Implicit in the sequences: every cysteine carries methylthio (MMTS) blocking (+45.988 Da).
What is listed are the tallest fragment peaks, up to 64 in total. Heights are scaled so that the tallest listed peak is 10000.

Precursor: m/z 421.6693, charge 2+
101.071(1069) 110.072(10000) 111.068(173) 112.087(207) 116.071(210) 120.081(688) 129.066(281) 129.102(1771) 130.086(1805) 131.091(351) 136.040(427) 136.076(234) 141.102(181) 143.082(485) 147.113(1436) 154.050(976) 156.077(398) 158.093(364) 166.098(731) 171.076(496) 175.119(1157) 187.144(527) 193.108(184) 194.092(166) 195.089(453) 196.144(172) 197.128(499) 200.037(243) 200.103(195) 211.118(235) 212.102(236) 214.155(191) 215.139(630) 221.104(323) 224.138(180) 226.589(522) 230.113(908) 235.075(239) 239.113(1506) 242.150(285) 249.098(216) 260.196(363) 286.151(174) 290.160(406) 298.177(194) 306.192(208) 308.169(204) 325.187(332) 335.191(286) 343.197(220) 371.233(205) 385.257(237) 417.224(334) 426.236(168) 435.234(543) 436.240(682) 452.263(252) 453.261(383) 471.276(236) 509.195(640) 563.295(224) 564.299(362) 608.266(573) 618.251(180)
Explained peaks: 175.119: y1, 509.195: y4, 608.266: y5, 235.075: b2, 158.093: y1-NH3, 286.151: y2-NH3, 171.076: b2-CH4SO, 101.071: immonium Q, 112.087: immonium R-NH3
Match: SM(ox)VGCQR
Probability: 0.45
Close rivals: anything else (0.55)
Measured neutral mass: 841.324 Da

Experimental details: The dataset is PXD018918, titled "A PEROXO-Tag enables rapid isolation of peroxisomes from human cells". Organism: Homo sapiens. Sample conditions: strain: HEK293T; material: whole-cell lysate; extract: none (whole-cell digest); pool: Control-PEROXO and HA-PEROXO cells combined, high pH fractionated. Peptides were generated by digestion with trypsin. Instrument of acquisition: Q Exactive HF-X.